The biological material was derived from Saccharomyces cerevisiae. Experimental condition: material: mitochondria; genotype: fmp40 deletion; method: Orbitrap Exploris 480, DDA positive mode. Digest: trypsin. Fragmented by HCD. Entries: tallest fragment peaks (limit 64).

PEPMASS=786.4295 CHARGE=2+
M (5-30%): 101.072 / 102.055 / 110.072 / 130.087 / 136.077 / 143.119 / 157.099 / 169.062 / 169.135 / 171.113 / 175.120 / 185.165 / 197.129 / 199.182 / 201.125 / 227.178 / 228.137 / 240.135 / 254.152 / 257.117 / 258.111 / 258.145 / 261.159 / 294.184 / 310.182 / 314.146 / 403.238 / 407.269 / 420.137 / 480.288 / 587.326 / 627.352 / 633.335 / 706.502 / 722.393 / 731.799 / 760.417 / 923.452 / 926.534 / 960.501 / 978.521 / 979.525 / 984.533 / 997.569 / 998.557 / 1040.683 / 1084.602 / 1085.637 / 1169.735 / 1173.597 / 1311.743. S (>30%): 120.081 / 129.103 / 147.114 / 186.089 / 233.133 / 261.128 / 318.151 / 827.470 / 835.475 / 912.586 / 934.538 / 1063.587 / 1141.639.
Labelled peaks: F immonium at 120.081; y1-H2O at 129.103; y1-NH3 at 130.087; Y immonium at 136.077; internal LG-CO at 143.119; y1 at 147.114; internal LG at 171.113; b2-CH4SO at 197.129; internal SL at 201.125; internal GLG at 228.137; a2 at 233.133; internal LGS-H2O at 240.135; b3-CH4SO at 254.152; internal LGS at 258.145; b2 at 261.128; internal LF at 261.159; y2 at 310.182; b3 at 318.151; y4 at 480.288; y5 at 627.352; y7 at 827.470; y8 at 926.534; y9 at 997.569; y10 at 1084.602; y11 at 1141.639; y13 at 1311.743
Peptide: M[Oxidation]LGLGSAVSLFGIYK
Confidence in the match: near certain
Mods: oxidation on M1
Chemical formula: C73H118N16O20S
Monoisotopic mass: 1570.8429 Da
Precursor mass error: +1.0 ppm
Intensity explained: 54%
Bonds covered: 11 of 14
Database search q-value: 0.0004
Protein's organism: Saccharomyces cerevisiae
Precursor neutral mass: 1570.844 Da
Cleavage: one end was not made by the enzyme